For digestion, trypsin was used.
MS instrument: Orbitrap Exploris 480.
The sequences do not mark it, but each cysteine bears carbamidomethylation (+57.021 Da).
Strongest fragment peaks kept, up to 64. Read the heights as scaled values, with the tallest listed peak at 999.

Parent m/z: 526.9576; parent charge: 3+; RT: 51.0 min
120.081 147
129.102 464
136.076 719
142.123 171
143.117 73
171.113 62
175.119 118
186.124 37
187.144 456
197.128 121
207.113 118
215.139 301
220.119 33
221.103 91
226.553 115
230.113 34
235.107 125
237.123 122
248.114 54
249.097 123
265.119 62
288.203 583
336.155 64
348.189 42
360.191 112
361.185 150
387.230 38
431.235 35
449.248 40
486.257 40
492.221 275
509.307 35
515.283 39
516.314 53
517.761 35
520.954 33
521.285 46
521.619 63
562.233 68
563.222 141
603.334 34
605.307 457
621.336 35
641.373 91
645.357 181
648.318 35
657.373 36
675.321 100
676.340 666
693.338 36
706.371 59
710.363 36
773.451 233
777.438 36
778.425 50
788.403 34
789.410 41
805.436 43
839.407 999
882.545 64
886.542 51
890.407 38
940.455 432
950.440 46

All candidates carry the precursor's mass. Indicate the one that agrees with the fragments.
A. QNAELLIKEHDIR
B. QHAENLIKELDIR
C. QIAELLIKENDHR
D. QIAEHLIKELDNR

Answer: B, QHAENLIKELDIR. b and y ions that find a matching peak: 2 for A, 9 for B, 1 for C and 1 for D.

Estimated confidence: 99%
Matched peaks:
| m/z | ion |
|---|---|
| 175.119 | y(1) |
| 248.114 | b(2)-H2O |
| 249.097 | b(2)-NH3 |
| 288.203 | y(2) |
| 387.230 | y(6) 2+ |
| 486.257 | int. KELD |
| 516.314 | y(4) |
| 520.954 | parent-H2O 3+ |
| 521.285 | parent-NH3 3+ |
| 521.619 | parent-NH3 3+ M+1 |
| 562.233 | b(5)-H2O |
| 563.222 | b(5)-NH3 |
| 645.357 | y(5) |
| 657.373 | y(11) 2+ |
| 675.321 | b(6)-H2O |
| 693.338 | b(6) |
| 773.451 | y(6) |
| 788.403 | b(7)-H2O |
| 886.542 | y(7) |